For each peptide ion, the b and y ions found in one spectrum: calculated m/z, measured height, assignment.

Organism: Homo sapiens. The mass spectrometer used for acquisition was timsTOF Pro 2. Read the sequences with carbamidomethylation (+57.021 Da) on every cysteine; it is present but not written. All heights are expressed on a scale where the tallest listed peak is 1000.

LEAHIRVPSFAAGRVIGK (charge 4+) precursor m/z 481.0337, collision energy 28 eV
```text
243.134 <349> <b2>
315.208 <277> <y6^2>
350.727 <532> <y7^2>
360.711 <399> <b6^2>
386.245 <464> <y8^2>
410.245 <345> <b7^2>
416.287 <166> <y4>
451.230 <324> <b4>
459.780 <388> <y9^2>
502.288 <881> <b9^2>
503.296 <414> <y10^2>
551.822 <777> <y11^2>
564.314 <130> <b5>
572.388 <396> <y5>
575.822 <374> <b10^2>
601.356 <378> <y12^2>
611.341 <374> <b11^2>
629.409 <363> <y6>
679.407 <568> <y13^2>
700.446 <223> <y7>
735.949 <309> <y14^2>
771.484 <1000> <y8>
802.955 <406> <b15^2>
804.478 <453> <y15^2>
918.552 <637> <y9>
1005.584 <183> <y10>
1102.637 <122> <y11>
```

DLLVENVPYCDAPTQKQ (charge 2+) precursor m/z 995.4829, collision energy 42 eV
```text
229.118 <337> <b2>
275.171 <540> <y2>
342.202 <386> <b3>
403.230 <386> <y3>
441.271 <629> <b4>
504.278 <337> <y4>
570.313 <348> <b5>
601.330 <764> <y5>
672.367 <494> <y6>
684.356 <405> <b6>
783.425 <1000> <b7>
787.394 <296> <y7>
880.477 <79> <b8>
947.425 <240> <y8>
1043.541 <191> <b9>
1203.571 <127> <b10>
1207.541 <730> <y10>
1306.610 <142> <y11>
1318.598 <363> <b11>
1389.635 <198> <b12>
1420.653 <183> <y12>
```

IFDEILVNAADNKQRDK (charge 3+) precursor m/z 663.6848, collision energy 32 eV
```text
261.160 <322> <b2>
376.187 <346> <b3>
505.229 <250> <b4>
523.273 <500> <y9^2>
580.294 <798> <y10^2>
618.313 <216> <b5>
629.829 <997> <y11^2>
686.371 <497> <y12^2>
731.397 <188> <b6>
742.913 <380> <y13^2>
788.437 <192> <y6>
807.434 <449> <y14^2>
864.947 <1000> <y15^2>
903.464 <421> <y7>
938.482 <665> <y16^2>
974.501 <226> <y8>
1045.538 <96> <y9>
1159.581 <301> <y10>
1258.650 <267> <y11>
1371.734 <151> <y12>
```

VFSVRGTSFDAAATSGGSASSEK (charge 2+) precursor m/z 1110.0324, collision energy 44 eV
```text
608.289 <787> <y6>
722.332 <670> <y8>
834.447 <757> <b8>
910.411 <622> <y10>
1096.542 <534> <b10>
1238.550 <417> <y14>
1385.618 <398> <y15>
1497.733 <1000> <b15>
```

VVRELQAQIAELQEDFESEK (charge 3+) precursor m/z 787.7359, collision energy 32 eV
```text
276.155 <135> <y2>
363.187 <196> <y3>
398.737 <306> <b7^2>
462.767 <560> <b8^2>
484.288 <166> <b4>
492.230 <137> <y4>
506.217 <20> <y8^2>
519.309 <686> <b9^2>
554.827 <805> <b10^2>
562.759 <832> <y9^2>
597.372 <231> <b5>
619.349 <1000> <b11^2>
627.280 <272> <y10^2>
639.298 <216> <y5>
662.799 <285> <y11^2>
675.891 <366> <b12^2>
719.341 <290> <y12^2>
725.430 <310> <b6>
739.920 <245> <b13^2>
754.325 <472> <y6>
783.370 <184> <y13^2>
796.468 <265> <b7>
804.441 <344> <b14^2>
818.889 <249> <y14^2>
883.368 <169> <y7>
924.526 <351> <b8>
935.489 <328> <b16^2>
1000.010 <281> <b17^2>
1011.427 <609> <y8>
1037.610 <279> <b9>
1043.526 <146> <b18^2>
1108.047 <191> <b19^2>
1108.647 <155> <b10>
1124.511 <303> <y9>
1237.690 <222> <b11>
1253.553 <362> <y10>
1324.590 <290> <y11>
1350.774 <317> <b12>
1437.674 <130> <y12>
1565.733 <45> <y13>
```

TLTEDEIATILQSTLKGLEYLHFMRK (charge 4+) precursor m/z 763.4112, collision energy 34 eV
```text
434.254 <808> <y3>
581.323 <991> <y4>
689.299 <852> <b6>
718.382 <365> <y5>
873.420 <374> <b8>
907.991 <1000> <b17^2>
982.543 <782> <y16^2>
1089.609 <930> <y18^2>
1125.127 <661> <y19^2>
1246.191 <539> <y21^2>
```

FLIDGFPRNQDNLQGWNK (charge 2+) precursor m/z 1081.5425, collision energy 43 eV
```text
504.257 <745> <y4>
693.361 <858> <b6>
745.399 <462> <y6>
859.442 <1000> <y7>
946.515 <85> <b8>
1216.571 <736> <y10>
```

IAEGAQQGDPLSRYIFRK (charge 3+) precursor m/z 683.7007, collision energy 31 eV
```text
314.171 <351> <b3>
371.193 <305> <b4>
442.230 <154> <b5>
450.282 <337> <y3>
485.285 <319> <y7^2>
570.288 <277> <b6>
590.353 <709> <y9^2>
647.867 <463> <y10^2>
676.378 <246> <y11^2>
698.347 <242> <b7>
740.407 <337> <y12^2>
804.436 <470> <y13^2>
839.955 <404> <y14^2>
868.466 <411> <y15^2>
870.395 <646> <b9>
932.987 <1000> <y16^2>
968.505 <796> <y17^2>
```

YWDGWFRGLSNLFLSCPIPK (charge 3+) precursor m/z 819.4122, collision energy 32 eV
```text
244.166 <644> <y2>
465.177 <288> <b3>
522.198 <253> <b4>
591.280 <527> <b9^2>
614.333 <431> <y5>
691.817 <521> <b11^2>
701.365 <1000> <y6>
748.359 <144> <b12^2>
814.449 <404> <y7>
821.894 <726> <b13^2>
961.518 <658> <y8>
968.019 <164> <y16^2>
1050.493 <891> <b17^2>
1054.043 <651> <y18^2>
1107.036 <466> <b18^2>
1147.083 <575> <y19^2>
1188.645 <431> <y10>
```

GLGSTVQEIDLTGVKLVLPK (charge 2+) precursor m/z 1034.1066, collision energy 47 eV
```text
244.166 <971> <y2>
315.166 <65> <b4>
357.250 <558> <y3>
456.318 <362> <y4>
515.282 <543> <b6>
697.497 <196> <y6>
772.384 <1000> <b8>
853.587 <841> <y8>
885.468 <609> <b9>
954.635 <406> <y9>
1000.495 <471> <b10>
1067.719 <283> <y10>
1182.746 <355> <y11>
1295.830 <355> <y12>
1424.872 <804> <y13>
```